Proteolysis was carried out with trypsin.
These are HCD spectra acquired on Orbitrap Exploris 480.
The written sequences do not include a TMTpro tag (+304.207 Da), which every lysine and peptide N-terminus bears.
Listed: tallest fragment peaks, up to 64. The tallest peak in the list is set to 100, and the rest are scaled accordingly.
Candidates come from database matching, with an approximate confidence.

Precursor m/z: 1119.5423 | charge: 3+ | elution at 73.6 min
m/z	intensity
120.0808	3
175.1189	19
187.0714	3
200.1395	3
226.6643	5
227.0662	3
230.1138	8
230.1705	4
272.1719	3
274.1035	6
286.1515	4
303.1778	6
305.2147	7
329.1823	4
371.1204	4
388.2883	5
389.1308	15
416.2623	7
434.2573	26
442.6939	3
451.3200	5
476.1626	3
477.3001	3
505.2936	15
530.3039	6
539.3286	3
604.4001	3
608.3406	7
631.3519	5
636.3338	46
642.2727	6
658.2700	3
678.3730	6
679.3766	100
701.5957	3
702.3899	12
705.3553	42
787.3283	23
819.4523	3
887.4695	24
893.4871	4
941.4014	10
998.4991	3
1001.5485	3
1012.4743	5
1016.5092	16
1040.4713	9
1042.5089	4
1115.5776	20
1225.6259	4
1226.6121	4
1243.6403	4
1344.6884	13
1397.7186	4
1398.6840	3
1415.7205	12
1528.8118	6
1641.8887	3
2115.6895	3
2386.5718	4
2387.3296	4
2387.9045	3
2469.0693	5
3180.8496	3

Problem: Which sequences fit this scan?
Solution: EAMC[Trioxidation]PGVSGEDSSLLLATQVEGQATNLQR - highly likely

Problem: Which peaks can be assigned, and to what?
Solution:
175.1189	y1
187.0714	int GE
230.1138	int TQ
274.1035	int SGE
286.1515	y2-NH3
303.1778	y2
305.2147	whole tag
329.1823	int TQV
389.1308	int SGED
416.2623	y3
434.2573	b1
477.3001	a2
505.2936	b2
530.3039	y4
608.3406	a3
631.3519	y5
636.3338	b3
702.3899	y6
787.3283	b4
887.4695	y8
941.4014	b6
998.4991	y9-H2O
1012.4743	a7
1016.5092	y9
1040.4713	b7
1115.5776	y10
1225.6259	y11-H2O
1226.6121	y11-NH3
1243.6403	y11
1344.6884	y12
1397.7186	y13-H2O
1415.7205	y13
1528.8118	y14
1641.8887	y15

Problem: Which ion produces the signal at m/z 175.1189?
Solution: The m/z 175.1189 peak is y1, meaning the last residue (R), charge 1+.

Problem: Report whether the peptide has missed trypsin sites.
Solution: Missed cleavages: none.